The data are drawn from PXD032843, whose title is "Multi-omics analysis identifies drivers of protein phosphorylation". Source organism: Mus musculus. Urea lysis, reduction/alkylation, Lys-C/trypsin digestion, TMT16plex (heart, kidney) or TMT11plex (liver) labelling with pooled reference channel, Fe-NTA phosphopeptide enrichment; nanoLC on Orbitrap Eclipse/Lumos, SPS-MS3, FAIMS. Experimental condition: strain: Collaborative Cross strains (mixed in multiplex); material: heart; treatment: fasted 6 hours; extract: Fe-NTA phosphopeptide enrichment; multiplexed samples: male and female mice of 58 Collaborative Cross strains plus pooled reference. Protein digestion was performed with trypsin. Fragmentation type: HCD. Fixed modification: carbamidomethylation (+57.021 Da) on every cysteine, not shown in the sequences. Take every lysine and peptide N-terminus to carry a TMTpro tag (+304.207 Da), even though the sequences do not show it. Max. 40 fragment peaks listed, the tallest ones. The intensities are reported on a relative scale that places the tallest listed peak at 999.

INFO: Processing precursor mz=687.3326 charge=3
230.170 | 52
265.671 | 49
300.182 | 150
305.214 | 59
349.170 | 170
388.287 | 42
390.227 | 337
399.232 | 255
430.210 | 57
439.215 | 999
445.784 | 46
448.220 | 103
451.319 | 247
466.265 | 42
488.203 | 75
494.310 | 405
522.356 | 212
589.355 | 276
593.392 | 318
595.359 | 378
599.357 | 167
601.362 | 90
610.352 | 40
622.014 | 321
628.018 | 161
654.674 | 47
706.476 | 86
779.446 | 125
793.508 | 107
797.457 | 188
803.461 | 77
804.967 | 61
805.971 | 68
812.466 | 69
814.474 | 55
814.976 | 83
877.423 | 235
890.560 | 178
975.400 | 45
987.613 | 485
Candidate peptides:
- S(+79.97)RS(+79.97)PT(+79.97)PPSIAAK (near certain)
Modifications: phosphorylation on S1, phosphorylation on S3 and phosphorylation on T5
Elemental formula: C68[13C]14H143N18[15N]4O32P3
Monoisotopic mass: 2058.9803 Da
Cleavages seen: 7 of 11
Protein match: Titin (Ttn, A2ASS6)
Position in protein: 262-273
Species: Mus musculus
Order not shown by the fragments: S1-T5
Explained peaks: y7 (987.613), y7²⁺ (494.310), y3 (593.392), y1 (451.319), y2 (522.356), y6 (890.560), b3-H3PO4²⁺ (349.170), y5 (793.508), y4 (706.476), b5-H3PO4²⁺ (488.203), intact tag (305.214), b2-H3PO4²⁺ (265.671), p-H3PO4³⁺ (654.674), y6²⁺ (445.784), b5-H3PO4 (975.400), internal PPSIA (466.265)